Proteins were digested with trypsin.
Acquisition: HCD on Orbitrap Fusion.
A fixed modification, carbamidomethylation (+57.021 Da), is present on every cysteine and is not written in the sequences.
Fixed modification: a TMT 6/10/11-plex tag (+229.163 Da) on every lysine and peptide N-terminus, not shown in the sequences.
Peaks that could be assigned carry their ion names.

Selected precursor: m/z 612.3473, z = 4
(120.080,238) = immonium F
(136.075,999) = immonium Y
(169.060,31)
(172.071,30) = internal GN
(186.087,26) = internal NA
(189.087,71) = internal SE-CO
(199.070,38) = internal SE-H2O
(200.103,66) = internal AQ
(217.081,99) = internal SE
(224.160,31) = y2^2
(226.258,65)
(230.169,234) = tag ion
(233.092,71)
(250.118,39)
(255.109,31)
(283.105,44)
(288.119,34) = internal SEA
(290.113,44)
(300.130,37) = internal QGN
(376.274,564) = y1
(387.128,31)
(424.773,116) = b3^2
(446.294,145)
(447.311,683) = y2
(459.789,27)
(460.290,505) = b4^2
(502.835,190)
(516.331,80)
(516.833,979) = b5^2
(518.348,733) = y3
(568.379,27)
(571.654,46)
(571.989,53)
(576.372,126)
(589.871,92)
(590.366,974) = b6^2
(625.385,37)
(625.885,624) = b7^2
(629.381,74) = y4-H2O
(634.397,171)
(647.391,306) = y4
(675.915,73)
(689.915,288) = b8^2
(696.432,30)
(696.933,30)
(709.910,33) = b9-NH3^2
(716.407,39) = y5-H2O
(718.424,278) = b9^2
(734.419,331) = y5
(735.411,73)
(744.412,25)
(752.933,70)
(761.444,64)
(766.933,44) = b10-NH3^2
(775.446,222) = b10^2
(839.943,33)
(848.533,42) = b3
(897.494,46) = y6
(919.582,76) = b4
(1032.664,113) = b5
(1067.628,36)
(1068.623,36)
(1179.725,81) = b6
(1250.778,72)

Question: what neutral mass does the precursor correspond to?
It comes to 2445.360 Da, via (m/z − 1.00728) × 4.

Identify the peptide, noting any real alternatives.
{"KFNALFAQGNYSEAAK": 0.99}

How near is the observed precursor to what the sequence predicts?
Calculated m/z 612.3479 implies an error of -1.0 ppm.

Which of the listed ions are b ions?
b3, b4, b5, b6, b7, b8, b9 and b10.

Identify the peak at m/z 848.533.
You are looking at b3 at m/z 848.533, which corresponds to the first 3 residues (KFN), charge 1+.

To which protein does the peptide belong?
Clathrin heavy chain 1 (CLTC, Q00610), residues 367 to 382.